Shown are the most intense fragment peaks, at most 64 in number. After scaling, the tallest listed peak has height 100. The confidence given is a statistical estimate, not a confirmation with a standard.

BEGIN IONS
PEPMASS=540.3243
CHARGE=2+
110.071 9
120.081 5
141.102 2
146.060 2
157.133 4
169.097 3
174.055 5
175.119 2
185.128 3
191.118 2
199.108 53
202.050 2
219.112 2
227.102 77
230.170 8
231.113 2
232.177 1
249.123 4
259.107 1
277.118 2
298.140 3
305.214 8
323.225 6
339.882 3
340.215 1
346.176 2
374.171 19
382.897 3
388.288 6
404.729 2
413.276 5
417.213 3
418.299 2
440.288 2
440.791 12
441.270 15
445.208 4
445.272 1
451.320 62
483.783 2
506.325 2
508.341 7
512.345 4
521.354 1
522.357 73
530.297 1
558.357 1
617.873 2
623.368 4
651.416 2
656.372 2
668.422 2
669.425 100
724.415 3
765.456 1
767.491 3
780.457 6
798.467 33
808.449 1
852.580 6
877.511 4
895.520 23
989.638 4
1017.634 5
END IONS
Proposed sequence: LAPEFAK(tmtpro) 99%
Elemental formula: C45[13C]7H83N9[15N]2O13 | Theoretical neutral mass: 1078.6347 Da | Bonds covered: 6 of 6 | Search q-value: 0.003 | Measured neutral mass: 1078.634 Da
Peak annotations: y1 (451.320), y2 (522.357), y3 (669.425), y4 (798.467), y5 (895.520), y6^2+ (483.783), b2 (185.128), y3-H2O (651.416), y4-H2O (780.457), y5-H2O (877.511), a2 (157.133), internal AP-CO (141.102), internal AP (169.097), internal FA-CO (191.118), internal PE-CO (199.108), internal FA (219.112), internal PE (227.102), internal EF-CO (249.123), internal EF-H2O (259.107), internal EF (277.118), internal APE (298.140), internal PEF (374.171), internal APEF (445.208), immonium F (120.081), tag ion (305.214)

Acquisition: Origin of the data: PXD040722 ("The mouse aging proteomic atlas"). Sampled organism(s): Mus musculus. Conditions of this sample: strain: C57BL/6J; genotype: wild type; mixed in run: ages 6, 15, 24 and 30 months. The protein sample was treated with trypsin for digestion. For these measurements the instrument was Orbitrap Fusion Lumos.